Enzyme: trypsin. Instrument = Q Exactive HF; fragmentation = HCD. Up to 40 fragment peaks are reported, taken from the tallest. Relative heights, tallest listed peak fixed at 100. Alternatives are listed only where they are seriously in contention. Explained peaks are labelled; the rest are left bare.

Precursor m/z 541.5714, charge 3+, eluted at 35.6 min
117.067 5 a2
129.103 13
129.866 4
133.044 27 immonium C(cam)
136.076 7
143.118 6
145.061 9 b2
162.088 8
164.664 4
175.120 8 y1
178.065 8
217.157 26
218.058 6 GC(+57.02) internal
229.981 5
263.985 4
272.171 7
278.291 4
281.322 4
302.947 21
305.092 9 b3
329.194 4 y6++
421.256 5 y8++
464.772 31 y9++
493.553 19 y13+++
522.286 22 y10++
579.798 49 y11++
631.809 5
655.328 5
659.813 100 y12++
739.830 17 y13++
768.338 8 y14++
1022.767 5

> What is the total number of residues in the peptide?
Length: 15 residues.

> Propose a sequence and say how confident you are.
SGC(+57.02)C(+57.02)DDSALARSPAR (confidence 99%)